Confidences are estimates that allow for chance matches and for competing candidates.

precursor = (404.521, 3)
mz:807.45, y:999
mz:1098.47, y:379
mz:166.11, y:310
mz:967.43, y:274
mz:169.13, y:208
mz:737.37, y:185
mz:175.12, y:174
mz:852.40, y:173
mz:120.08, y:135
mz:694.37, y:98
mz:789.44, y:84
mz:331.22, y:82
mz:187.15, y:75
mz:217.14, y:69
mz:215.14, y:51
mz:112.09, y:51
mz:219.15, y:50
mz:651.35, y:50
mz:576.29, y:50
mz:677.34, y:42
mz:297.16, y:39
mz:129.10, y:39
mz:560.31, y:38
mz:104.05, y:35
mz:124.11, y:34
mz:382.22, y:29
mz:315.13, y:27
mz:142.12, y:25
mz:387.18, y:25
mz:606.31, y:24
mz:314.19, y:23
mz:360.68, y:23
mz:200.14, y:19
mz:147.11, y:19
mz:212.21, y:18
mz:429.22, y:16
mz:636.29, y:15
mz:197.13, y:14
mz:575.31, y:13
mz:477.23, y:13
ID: LMDDNYRER - high, 95%
Elemental formula: C49H78N16O18S; Theoretical neutral mass: 1210.5401 Da; Matched intensity: 34%; Backbone bonds with an ion: 5 of 8; Protein: PTS system mannose-specific EIIBCA component (manP, O31645)
Ions assigned: y1 = 175.12, y5 = 737.37, y6 = 852.40, y7 = 967.43, y8 = 1098.47, y5-NH3^2 = 360.68, a2 = 217.14, immonium M = 104.05, immonium R-NH3 = 112.09

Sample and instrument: The sample analysed here came from Bacillus subtilis subsp. subtilis str. 168. Sample conditions: strain: 168. The proteins had been digested by trypsin. Instrument = Q Exactive.